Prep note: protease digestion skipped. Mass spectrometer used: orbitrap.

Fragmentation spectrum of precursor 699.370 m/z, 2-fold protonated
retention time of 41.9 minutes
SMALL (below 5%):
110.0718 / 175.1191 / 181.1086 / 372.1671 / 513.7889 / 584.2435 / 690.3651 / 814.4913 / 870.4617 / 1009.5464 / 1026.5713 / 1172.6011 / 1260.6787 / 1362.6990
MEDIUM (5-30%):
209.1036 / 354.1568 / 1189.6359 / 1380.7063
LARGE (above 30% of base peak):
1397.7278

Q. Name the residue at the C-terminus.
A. The residue is arginine (R).

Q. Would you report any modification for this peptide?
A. No modification to report.

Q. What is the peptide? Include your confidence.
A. HAYPDELIRQR (99%)

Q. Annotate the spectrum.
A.
ion	m/z
y1	175.1191
y6	814.4913
y8	1026.5713
y8 2+	513.7889
y9	1189.6359
y10	1260.6787
b2	209.1036
b3	372.1671
b5	584.2435
y8-NH3	1009.5464
y9-NH3	1172.6011
b3-H2O	354.1568
a2	181.1086
precursor-H2O 2+	690.3651
precursor	1397.7278
immonium H	110.0718

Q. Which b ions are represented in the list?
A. b2, b3 and b5.

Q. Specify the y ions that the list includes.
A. y1, y6, y8, y9 and y10.